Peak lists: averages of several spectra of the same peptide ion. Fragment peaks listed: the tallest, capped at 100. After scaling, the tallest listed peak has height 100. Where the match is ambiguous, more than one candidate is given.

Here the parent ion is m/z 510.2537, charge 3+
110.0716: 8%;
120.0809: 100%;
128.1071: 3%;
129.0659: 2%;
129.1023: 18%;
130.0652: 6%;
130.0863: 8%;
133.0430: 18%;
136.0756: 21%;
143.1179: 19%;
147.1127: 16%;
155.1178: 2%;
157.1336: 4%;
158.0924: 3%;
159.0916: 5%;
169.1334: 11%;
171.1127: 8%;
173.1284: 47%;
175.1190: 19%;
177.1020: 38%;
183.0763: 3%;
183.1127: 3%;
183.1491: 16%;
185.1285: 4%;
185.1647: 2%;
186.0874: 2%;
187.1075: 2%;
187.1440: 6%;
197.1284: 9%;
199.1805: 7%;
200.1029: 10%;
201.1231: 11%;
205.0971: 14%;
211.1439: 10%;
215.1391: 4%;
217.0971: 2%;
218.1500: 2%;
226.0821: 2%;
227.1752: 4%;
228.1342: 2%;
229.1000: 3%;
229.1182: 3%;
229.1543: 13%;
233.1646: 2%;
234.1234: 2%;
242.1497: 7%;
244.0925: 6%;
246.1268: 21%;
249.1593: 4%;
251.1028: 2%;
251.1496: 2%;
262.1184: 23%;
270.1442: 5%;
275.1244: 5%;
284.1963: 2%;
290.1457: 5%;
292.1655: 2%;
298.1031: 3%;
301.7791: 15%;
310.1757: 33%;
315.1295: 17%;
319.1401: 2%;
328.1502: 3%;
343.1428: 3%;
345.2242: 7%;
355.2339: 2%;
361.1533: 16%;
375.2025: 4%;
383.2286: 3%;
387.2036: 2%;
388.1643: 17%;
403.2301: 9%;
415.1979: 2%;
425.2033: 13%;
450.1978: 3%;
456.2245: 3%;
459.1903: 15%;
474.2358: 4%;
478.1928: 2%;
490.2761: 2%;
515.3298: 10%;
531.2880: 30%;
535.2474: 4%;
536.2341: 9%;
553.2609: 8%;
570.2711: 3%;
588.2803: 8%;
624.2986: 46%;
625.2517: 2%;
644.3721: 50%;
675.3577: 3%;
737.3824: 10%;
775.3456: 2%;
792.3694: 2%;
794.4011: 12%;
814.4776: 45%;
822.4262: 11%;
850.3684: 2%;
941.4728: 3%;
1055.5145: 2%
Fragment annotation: 120.0809 = imm(F), 173.1284 = a2+, 624.2986 = y5+, 310.1757 = y2+, 136.0756 = imm(Y), 129.1023 = y1-H2O+, 133.0430 = imm(C(cam)), 388.1643 = C[Carbamidomethyl]LN internal, 315.1295 = AQD internal, 361.1533 = b3+, 147.1127 = y1+, 425.2033 = y3+, 794.4011 = y7+, 201.1231 = b2+, 737.3824 = y6+, 536.2341 = y4-NH3+, 588.2803 = b5+, 553.2609 = y4+, 130.0863 = y1-NH3+, 242.1497 = GIA internal, 535.2474 = y4-H2O+, 375.2025 = LNF internal, 474.2358 = b4+, 456.2245 = b4-H2O+, 183.1127 = b2-H2O+, 941.4728 = y8+, 343.1428 = b3-H2O+, 570.2711 = b5-H2O+, 1055.5145 = y9+, 292.1655 = y2-H2O+, 387.2036 = IC[Carbamidomethyl]L internal, 319.1401 = NFG internal, 478.1928 = AQDY internal, 792.3694 = b7+, 775.3456 = b7-NH3+
Candidate: SIC[Carbamidomethyl]LNFGIAQDYK
Assignment confidence: 99%
Mods: carbamidomethylation on C3
Formula: C68H105N17O21S
Calculated mass: 1527.7392 Da
Share of listed intensity explained: 47%
Cleavages seen: 11 of 12
Residues the ladder does not order: S1-I2

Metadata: The sample originates from Escherichia coli. Peptides were fragmented with HCD.